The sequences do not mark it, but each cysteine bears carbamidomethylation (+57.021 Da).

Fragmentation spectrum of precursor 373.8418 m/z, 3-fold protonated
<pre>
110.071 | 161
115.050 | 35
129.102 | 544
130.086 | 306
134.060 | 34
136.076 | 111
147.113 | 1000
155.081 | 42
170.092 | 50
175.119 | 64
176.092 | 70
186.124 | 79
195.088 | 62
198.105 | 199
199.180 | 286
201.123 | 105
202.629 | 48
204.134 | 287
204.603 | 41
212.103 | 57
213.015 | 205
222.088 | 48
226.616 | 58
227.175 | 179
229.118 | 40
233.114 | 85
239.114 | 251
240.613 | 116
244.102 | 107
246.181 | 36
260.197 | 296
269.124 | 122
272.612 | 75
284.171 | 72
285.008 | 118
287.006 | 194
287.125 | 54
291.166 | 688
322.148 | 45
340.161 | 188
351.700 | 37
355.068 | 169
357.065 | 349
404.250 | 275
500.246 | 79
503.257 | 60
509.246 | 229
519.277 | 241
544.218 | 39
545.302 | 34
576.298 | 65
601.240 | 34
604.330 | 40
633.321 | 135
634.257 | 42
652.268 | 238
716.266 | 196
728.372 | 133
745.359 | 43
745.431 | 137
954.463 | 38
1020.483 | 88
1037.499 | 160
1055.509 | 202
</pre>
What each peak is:
y1	147.113
y3	291.166
y1-H2O	129.102
y1-NH3	130.086
y2	204.134
y4	404.250
b2	239.114
y5	519.277
b7-CH4SO	652.268
b7	716.266
b3	340.161
Imm-H	110.071
y7	633.321
b4^2	244.102
int LS	201.123
y2-H2O	186.124
b5^2	272.612
y6	576.298
y4^2	202.629
b3-H2O	322.148
int DL	229.118
b5	544.218
y10-CH4SO	954.463
int GG	115.050
b6	601.240
Hits:
1) THTM(ox)GGDLSGK (almost certain, 99%)
Modified residues: oxidation on M4 | Chemical formula: C44H74N14O18S | Calculated mass: 1118.5026 Da | Precursor error: +0.8 ppm | Intensity explained: 54% | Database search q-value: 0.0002 | Protein match: Kinesin-like protein KIF2C (KIF2C, Q99661) | Protein positions: 355-365 | Organism: Homo sapiens

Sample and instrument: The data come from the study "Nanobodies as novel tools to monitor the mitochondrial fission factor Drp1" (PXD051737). The sample under study is from Homo sapiens. Sample conditions: strain: U2OS; material: cell lysate pull-down (bound fraction); extract: nanotrap immunoprecipitation. Proteolytic enzyme: trypsin. Instrument used: Q Exactive HF. The peak lists were processed by MaxQuant, which moves fragments of known charge to their 1+ m/z.